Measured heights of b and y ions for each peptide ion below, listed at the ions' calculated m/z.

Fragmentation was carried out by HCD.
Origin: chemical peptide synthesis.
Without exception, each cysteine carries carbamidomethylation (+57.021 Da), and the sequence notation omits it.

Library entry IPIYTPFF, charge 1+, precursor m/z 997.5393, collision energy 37
166.09:2.0 (y1)
211.14:100.0 (b2)
313.15:20.0 (y2)
324.23:14.0 (b3)
410.21:17.0 (y3)
487.29:12.0 (b4)
511.26:4.0 (y4)
588.34:2.0 (b5)

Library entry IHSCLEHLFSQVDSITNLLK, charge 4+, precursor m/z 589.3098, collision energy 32
147.11:12.0 (y1)
187.14:1.0 (y3 2+)
251.15:42.0 (b2)
260.20:13.0 (y2)
338.18:4.0 (b3)
373.28:7.0 (y3)
439.20:23.0 (b7 2+)
487.32:16.0 (y4)
495.74:32.0 (b8 2+)
569.28:35.0 (b9 2+)
588.37:100.0 (y5)
612.80:37.0 (b10 2+)
676.82:47.0 (b11 2+)
701.46:22.0 (y6)
726.36:11.0 (b12 2+)
740.34:10.0 (b6)
783.87:12.0 (b13 2+)
788.49:43.0 (y7)
827.39:9.0 (b14 2+)
877.40:9.0 (b7)
903.51:44.0 (y8)
990.48:5.0 (b8)
991.48:9.0 (b17 2+)
1002.58:5.0 (y9)
1137.55:4.0 (b9)

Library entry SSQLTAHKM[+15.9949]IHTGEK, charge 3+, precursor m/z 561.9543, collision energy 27
147.11:6.2 (y1)
175.07:18.5 (b2)
303.13:10.8 (b3)
333.18:1.5 (y3)
416.21:7.7 (b4)
434.22:4.6 (y4)
480.25:6.2 (y8 2+)
548.78:12.3 (y9 2+)
571.28:4.6 (y5)
584.30:16.9 (y10 2+)
625.82:7.7 (b11 2+)
634.82:75.4 (y11 2+)
691.37:100.0 (y12 2+)
755.40:64.6 (y13 2+)
769.38:10.8 (b14 2+)
798.91:13.8 (y14 2+)
831.40:3.1 (y7)